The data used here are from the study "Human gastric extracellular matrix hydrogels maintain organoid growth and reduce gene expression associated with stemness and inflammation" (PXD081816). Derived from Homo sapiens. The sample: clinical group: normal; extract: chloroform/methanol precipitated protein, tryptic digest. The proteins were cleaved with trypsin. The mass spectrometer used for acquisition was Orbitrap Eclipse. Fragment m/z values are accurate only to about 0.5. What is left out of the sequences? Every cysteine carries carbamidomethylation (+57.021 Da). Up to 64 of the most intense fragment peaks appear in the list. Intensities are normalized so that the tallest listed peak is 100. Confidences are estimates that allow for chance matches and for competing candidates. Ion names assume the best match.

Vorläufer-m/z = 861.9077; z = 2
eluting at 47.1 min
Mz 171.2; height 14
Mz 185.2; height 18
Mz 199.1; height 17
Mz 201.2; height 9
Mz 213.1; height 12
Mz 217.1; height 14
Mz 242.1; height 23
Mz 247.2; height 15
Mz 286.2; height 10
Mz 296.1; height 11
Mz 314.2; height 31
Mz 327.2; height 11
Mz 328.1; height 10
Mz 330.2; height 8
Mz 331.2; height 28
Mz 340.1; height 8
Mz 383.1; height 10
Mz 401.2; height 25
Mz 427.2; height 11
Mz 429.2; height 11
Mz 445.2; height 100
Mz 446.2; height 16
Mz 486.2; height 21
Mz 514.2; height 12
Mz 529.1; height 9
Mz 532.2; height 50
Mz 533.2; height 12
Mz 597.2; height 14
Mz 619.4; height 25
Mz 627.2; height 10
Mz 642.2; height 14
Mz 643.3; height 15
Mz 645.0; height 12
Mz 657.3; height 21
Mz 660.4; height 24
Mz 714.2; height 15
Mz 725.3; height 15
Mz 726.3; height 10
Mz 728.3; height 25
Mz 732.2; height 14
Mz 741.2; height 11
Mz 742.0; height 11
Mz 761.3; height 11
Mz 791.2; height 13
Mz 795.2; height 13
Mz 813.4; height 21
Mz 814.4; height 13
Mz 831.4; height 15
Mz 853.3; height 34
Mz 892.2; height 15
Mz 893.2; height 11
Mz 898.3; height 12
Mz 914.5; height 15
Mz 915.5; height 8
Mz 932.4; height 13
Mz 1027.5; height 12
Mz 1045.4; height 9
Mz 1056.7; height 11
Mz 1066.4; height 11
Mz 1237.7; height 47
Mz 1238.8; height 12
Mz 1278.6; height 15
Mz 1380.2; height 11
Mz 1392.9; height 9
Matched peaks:
mz,ion
831.4,y7
1278.6,y11
331.2,b3 +SQD
445.2,b4 +N
532.2,b5 +S
892.2,b8 +VNF
242.1,y2-H2O
340.1,y3-NH3
813.4,y7-H2O
199.1,b2-NH3
314.2,b3-NH3
427.2,b4-H2O
514.2,b5-H2O
728.3,b7-NH3
853.3,prec-H2O++
446.2,b4 iso1
533.2,b5 iso1
814.4,y7-H2O iso1
Interpretation: SQDNSVNFSNSWPLK (prob. 90%)
Modified residues: none; Theoretical neutral mass: 1721.8009 Da; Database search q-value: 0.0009; Species: Homo sapiens; Residues whose order the peaks leave open: S1-D3, V6-F8, S9-K15